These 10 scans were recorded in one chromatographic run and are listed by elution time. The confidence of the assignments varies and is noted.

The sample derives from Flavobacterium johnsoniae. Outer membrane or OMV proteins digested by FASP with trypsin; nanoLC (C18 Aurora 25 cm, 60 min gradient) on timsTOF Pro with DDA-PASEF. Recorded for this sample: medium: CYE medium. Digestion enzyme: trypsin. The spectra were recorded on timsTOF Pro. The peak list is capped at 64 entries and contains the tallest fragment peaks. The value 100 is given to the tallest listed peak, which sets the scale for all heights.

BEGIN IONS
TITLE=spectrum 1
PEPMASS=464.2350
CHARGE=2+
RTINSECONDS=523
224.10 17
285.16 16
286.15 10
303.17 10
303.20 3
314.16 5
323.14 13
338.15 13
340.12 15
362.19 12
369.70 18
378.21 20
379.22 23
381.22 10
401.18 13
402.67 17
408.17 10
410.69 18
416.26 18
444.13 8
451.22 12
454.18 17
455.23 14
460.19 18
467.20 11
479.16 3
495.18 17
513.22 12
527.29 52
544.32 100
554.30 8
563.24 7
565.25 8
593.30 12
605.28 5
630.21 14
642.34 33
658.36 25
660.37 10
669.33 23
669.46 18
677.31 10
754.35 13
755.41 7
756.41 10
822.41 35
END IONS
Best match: DGPNQIQR
Conf.: 0.99
Modified residues: none | Mass error: -1.7 ppm | Protein's organism: Flavobacterium johnsoniae | Neutral mass: 926.455 Da | Residues the ladder does not order: D1-G2, Q7-R8
Assignments: 286.15 = y2-NH3, 303.17 = y2, 369.70 = y6-NH3++, 378.21 = y6++, 416.26 = y3, 455.23 = p-H2O++, 495.18 = b5-NH3, 527.29 = y4-NH3, 544.32 = y4, 658.36 = y5, 755.41 = y6

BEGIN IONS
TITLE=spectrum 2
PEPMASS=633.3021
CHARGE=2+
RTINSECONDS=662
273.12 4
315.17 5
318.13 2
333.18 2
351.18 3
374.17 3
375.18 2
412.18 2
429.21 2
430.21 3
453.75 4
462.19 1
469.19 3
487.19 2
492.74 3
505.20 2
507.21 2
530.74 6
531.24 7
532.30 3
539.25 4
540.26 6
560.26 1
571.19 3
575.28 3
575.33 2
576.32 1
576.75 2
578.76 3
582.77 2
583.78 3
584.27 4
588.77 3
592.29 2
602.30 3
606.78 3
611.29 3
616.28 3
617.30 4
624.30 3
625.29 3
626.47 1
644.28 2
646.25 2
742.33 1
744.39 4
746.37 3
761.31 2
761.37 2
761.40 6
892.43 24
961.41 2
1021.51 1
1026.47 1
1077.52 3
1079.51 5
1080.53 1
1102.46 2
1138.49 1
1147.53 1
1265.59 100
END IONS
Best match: TSGQMWNKEGK
Conf.: 0.99
Modified residues: none | Mass error: +2.1 ppm | Protein's organism: Flavobacterium johnsoniae | Neutral mass: 1264.590 Da | Residues the ladder does not order: G3-Q4, W6-K8, E9-K11
Assignments: 273.12 = internal SGQ, 315.17 = y3-H2O, 333.18 = y3, 374.17 = b4, 429.21 = internal NKEG, 487.19 = b5-H2O, 505.20 = b5, 530.74 = y9-NH3++, 531.24 = y9-NH3++ M+1, 539.25 = y9++, 560.26 = internal MWNK, 582.77 = y10++, 624.30 = p-H2O++, 761.40 = y6, 892.43 = y7, 1077.52 = y9, 1102.46 = b10-NH3, 1147.53 = y10-NH3, 1265.59 = p

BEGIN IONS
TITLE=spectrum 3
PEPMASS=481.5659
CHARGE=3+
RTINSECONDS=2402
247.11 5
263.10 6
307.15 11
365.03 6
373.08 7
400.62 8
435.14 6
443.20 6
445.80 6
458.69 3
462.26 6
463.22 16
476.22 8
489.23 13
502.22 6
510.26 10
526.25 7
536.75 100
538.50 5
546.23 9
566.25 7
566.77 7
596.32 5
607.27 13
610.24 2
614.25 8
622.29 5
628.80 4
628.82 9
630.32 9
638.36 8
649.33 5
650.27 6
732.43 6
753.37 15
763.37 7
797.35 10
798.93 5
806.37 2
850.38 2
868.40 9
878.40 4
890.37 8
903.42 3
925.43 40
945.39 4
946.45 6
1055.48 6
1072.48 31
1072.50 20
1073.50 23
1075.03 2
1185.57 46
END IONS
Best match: unassigned
Neutral mass: 1441.676 Da

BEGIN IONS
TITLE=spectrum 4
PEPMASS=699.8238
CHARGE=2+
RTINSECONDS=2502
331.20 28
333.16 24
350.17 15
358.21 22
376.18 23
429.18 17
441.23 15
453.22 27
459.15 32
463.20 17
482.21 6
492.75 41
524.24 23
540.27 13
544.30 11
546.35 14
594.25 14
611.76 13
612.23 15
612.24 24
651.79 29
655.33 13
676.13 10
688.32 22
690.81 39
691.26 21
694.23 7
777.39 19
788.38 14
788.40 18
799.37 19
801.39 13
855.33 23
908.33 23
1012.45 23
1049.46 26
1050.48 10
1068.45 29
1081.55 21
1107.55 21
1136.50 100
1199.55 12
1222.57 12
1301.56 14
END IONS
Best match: VYSMMNEVNPSK
Conf.: 0.90
Modified residues: none | Mass error: +0.8 ppm | Neutral mass: 1397.633 Da | Residues the ladder does not order: V1-Y2, N6-E7, V8-N9, P10-K12
Assignments: 331.20 = y3, 350.17 = b3, 463.20 = b4-H2O, 544.30 = y5, 612.24 = b5, 655.33 = y6-H2O, 690.81 = p-H2O++, 855.33 = b7, 1049.46 = y9, 1068.45 = b9, 1136.50 = y10

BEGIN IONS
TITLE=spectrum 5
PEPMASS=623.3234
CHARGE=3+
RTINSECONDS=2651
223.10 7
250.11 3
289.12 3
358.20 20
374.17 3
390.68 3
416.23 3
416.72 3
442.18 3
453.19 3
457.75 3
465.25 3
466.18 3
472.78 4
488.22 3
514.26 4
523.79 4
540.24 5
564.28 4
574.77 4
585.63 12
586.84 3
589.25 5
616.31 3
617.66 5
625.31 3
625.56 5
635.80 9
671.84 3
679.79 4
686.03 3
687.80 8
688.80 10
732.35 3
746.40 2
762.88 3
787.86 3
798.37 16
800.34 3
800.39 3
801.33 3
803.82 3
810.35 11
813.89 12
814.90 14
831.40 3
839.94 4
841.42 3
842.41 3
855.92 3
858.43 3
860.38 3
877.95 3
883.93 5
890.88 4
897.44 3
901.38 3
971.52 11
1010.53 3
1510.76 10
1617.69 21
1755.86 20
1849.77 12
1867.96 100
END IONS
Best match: IKNLEMEIVTSHDPNK
Conf.: 0.90
Modified residues: none | Mass error: -1.4 ppm | Neutral mass: 1866.948 Da | Residues the ladder does not order: N3-E5, M6-E7, T10-D13, P14-K16
Assignments: 358.20 = y3, 374.17 = internal LEM, 390.68 = y7-H2O++, 488.22 = internal NLEM, 585.63 = y15+++, 617.66 = p-NH3+++, 635.80 = y11++, 798.37 = y7, 813.89 = y14++, 841.42 = b7-NH3, 858.43 = b7, 877.95 = y15++, 897.44 = y8, 971.52 = b8, 1010.53 = y9, 1510.76 = b13, 1867.96 = p

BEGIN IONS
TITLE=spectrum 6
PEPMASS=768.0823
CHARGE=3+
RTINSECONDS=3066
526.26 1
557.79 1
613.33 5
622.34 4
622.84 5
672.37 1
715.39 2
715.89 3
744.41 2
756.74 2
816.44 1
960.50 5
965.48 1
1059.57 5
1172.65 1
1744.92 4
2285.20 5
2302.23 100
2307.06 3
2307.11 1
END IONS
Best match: RVSIDKDNTTIVSGAGEADIIK
Conf.: 0.90
Modified residues: none | Mass error: +3.2 ppm | Protein's organism: Flavobacterium johnsoniae | Neutral mass: 2301.225 Da | Residues the ladder does not order: R1-T10, A15-D19, I20-K22
Assignments: 613.33 = b11-H2O++, 622.34 = b11++, 622.84 = b11++ M+1, 715.39 = b13++, 816.44 = y8, 960.50 = y10, 965.48 = b19++, 1059.57 = y11, 1172.65 = y12, 2302.23 = p

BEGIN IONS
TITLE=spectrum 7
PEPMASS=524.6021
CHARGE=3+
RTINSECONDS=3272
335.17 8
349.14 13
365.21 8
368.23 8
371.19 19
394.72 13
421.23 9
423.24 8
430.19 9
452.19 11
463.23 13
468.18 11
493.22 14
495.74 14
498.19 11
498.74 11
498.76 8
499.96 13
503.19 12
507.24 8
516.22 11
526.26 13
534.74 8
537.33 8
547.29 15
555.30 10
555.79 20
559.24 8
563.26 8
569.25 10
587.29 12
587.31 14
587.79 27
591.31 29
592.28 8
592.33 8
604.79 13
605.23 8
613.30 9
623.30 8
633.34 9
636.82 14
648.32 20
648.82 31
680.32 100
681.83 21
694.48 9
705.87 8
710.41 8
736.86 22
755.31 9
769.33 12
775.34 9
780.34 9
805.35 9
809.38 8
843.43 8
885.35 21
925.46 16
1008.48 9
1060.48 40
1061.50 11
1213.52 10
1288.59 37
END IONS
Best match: VLADLAM[Oxidation]NHPEAFK
Conf.: 0.99
Modified residues: oxidation on M7 | Mass error: +2.0 ppm | Protein's organism: Flavobacterium johnsoniae | Neutral mass: 1570.784 Da | Residues the ladder does not order: A6-H9, P10-E11, A12-K14
Assignments: 365.21 = y3, 371.19 = internal ADLA, 587.29 = y10++, 591.31 = y5, 648.32 = y12-CH4SO++, 648.82 = y12-CH4SO++ M+1, 680.32 = y12++, 736.86 = y13++, 1060.48 = y9, 1061.50 = b10-NH3, 1288.59 = y11

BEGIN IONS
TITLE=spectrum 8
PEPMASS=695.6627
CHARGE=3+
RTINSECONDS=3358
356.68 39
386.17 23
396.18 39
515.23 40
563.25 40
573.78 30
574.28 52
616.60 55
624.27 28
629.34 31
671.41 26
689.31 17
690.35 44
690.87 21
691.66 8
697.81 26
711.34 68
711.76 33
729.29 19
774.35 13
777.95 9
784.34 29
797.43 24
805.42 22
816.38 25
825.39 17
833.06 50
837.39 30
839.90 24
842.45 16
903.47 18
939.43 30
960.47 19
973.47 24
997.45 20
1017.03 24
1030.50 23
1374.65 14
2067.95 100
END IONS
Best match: IEDGNYVFDVQTPSEIMK
Conf.: 0.60
Neutral mass: 2083.966 Da
Assignments: 574.28 = y10++, 805.42 = y7

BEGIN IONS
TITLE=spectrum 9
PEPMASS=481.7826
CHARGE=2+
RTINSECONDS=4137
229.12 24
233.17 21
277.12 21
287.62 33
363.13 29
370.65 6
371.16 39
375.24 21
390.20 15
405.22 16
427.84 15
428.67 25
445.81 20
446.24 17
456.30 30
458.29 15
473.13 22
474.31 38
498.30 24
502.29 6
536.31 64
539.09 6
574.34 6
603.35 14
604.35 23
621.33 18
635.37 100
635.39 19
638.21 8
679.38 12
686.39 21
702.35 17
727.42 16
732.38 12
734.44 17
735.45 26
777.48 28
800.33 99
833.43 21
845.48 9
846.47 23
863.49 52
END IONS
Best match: VEVVKFEL
Conf.: 0.99
Modified residues: none | Mass error: +2.3 ppm | Protein's organism: Flavobacterium johnsoniae | Neutral mass: 961.551 Da | Residues the ladder does not order: K5-L8
Assignments: 229.12 = b2, 375.24 = internal VKF, 390.20 = y3-H2O, 474.31 = internal VVKF, 536.31 = y4, 635.37 = y5, 734.44 = y6, 845.48 = y7-H2O, 846.47 = y7-NH3, 863.49 = y7

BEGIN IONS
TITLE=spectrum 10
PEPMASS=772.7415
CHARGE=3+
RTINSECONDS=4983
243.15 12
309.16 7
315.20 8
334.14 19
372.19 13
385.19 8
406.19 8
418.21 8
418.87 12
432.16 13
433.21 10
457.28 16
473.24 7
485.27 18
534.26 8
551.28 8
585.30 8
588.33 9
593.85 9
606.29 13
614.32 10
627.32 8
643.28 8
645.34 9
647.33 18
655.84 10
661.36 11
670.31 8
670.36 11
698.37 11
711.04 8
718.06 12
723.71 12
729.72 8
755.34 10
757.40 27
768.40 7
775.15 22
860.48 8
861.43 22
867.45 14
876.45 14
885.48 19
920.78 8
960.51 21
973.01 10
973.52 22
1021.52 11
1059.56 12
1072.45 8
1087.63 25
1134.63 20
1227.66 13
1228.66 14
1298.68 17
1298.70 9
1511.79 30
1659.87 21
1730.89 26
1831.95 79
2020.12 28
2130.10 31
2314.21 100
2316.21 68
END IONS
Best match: SVGQITAFDVAPAVVMFLGEHK
Conf.: 0.90
Modified residues: none | Mass error: +1.8 ppm | Protein's organism: Flavobacterium johnsoniae | Neutral mass: 2315.203 Da | Residues the ladder does not order: S1-V2, G3-Q4, F8-V10, P12-A13, M16-K22
Assignments: 334.14 = internal AFD, 372.19 = b4, 433.21 = internal AFDV, 457.28 = a5, 485.27 = b5, 614.32 = y11++, 645.34 = internal PAVVMF, 861.43 = y7, 960.51 = y8, 973.01 = y18++, 973.52 = y18++ M+1, 1059.56 = y9, 1227.66 = y11, 1228.66 = y11 M+1, 1298.68 = y12, 1659.87 = y15, 1730.89 = y16, 1831.95 = y17, 2130.10 = y20, 2316.21 = p